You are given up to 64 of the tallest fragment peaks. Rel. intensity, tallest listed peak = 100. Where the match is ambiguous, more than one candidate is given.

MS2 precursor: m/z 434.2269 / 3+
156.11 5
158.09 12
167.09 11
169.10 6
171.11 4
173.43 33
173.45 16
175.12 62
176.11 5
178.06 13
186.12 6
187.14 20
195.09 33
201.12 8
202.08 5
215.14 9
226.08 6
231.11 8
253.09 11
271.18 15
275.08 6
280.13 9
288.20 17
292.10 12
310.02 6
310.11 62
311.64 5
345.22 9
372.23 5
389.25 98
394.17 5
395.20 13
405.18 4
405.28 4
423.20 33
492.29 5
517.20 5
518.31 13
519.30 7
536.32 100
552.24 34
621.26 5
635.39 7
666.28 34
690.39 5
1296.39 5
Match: GHDLENVFTLR
Estimated confidence: 99%
Molecular formula: C57H89N17O18
Explained intensity: 76%
Bond coverage: 9 of 10
Residues whose order the peaks leave open: G1-H2
Annotated peaks: 158.09 (y1-17), 167.09 (a2), 175.12 (y1), 186.12 (y3-18^2), 187.14 (int(TL-28)), 195.09 (b2), 215.14 (int(TL)), 253.09 (int(HD)), 271.18 (y2-17), 288.20 (y2), 292.10 (b3-18), 310.11 (b3), 372.23 (y3-17), 389.25 (y3), 395.20 (a4), 423.20 (b4), 518.31 (y4-18), 536.32 (y4), 552.24 (b5), 635.39 (y5), 666.28 (b6)

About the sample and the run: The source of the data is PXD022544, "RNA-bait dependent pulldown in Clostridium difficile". The sample was sourced from Clostridioides difficile 630. Bait RNAs coupled to adaptor-biotin streptavidin Dynabeads M-270; lysate applied, washed, eluted with LDS sample buffer; LC-MS/MS on Orbitrap Fusion. Recorded for this sample: strain: 630; material: cell lysate; extract: RNA-bait pull-down eluate (streptavidin beads). Digested with trypsin. Peptides were fragmented with HCD and the spectra were recorded on Orbitrap Fusion.